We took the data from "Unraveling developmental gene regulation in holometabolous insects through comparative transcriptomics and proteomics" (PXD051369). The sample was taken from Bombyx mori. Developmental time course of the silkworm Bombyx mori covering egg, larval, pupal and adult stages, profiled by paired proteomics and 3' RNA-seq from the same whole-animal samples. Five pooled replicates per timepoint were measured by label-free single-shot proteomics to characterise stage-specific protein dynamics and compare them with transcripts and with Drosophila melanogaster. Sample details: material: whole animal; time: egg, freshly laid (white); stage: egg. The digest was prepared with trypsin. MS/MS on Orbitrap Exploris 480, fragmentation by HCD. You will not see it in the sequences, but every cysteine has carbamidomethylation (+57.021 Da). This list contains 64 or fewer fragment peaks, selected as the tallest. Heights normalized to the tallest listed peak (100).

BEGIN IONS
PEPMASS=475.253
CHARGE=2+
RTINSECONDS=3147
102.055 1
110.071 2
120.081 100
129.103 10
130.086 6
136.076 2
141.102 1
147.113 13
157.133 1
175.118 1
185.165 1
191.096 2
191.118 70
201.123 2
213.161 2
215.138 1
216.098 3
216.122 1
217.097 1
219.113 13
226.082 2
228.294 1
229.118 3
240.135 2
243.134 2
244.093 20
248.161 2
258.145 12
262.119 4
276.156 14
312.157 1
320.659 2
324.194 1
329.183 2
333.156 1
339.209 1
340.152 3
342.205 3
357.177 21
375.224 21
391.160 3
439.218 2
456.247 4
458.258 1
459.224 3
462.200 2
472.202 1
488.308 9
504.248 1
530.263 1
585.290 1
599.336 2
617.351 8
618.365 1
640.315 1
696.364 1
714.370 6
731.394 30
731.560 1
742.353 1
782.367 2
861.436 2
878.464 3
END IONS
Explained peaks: 147.113 (y1 +K); 276.156 (y2 +E); 375.224 (y3 +V); 488.308 (y4 +I); 617.351 (y5 +E); 731.394 (y6 +N); 878.464 (y7 +F); 219.113 (b2 +AF); 333.156 (b3 +N); 462.200 (b4 +E); 129.103 (y1-18); 130.086 (y1-17); 258.145 (y2-18); 599.336 (y5-18); 714.370 (y6-17); 861.436 (y7-17); 191.118 (a2); 185.165 (internal-IV-28); 201.123 (internal-VE-28); 213.161 (internal-IV); 215.138 (internal-EI-28); 216.098 (internal-NE-28); 226.082 (internal-NE-18); 229.118 (internal-VE); 243.134 (internal-EI); 244.093 (internal-NE); 262.119 (internal-FN); 324.194 (internal-EIV-18); 342.205 (internal-EIV); 357.177 (internal-NEI); 391.160 (internal-FNE); 456.247 (internal-NEIV); 504.248 (internal-FNEI); 102.055 (E immonium); 120.081 (F immonium)
Peptide call: AFNEIVEK (secure)
Modified residues: none
Chemical formula: C43H68N10O14
Calculated monoisotopic mass: 948.4916 Da
Matched intensity: 90%
Bond coverage: 7 of 7
Measured neutral mass: 948.491 Da
Residues whose order the peaks leave open: none